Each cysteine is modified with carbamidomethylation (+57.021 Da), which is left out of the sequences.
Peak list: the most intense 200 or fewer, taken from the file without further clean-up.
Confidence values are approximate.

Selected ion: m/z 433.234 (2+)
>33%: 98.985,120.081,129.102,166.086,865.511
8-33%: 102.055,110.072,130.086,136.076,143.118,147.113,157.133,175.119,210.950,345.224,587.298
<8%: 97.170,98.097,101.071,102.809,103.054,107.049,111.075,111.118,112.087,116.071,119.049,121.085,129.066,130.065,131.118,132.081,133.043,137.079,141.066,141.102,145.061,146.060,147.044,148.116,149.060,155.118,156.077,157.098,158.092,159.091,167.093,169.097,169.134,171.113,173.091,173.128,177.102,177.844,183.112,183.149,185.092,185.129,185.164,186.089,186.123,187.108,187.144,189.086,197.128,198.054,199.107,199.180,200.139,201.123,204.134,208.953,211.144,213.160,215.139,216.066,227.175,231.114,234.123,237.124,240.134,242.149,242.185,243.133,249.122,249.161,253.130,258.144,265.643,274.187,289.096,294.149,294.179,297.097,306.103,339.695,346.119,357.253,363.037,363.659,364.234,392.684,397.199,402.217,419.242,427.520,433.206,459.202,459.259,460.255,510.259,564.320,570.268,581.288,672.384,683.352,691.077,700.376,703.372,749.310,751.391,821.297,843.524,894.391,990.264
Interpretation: KLCQGLF 35%
Labelled peaks: 101.071 immonium Q, 120.081 immonium F, 121.085 immonium F isotope, 133.043 immonium C(cam), 166.086 y1, 242.185 b2, 265.643 b4++, 294.149 b5++, 346.119 internal CQG, 402.217 b3, 459.202 internal LCQG, 570.268 b5-NH3, 587.298 b5, 672.384 a6, 683.352 b6-NH3, 700.376 b6

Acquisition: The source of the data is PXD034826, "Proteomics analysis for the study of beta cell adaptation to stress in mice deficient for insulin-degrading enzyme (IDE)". This sample is of Mus musculus origin. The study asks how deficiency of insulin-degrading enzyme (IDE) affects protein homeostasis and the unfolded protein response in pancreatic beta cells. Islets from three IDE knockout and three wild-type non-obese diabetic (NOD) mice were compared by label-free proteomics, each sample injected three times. The sample: strain: NOD; material: pancreatic islets. The peptides result from digestion with trypsin. Instrument = timsTOF. The software merged each recognised isotope cluster into one peak at charge 1.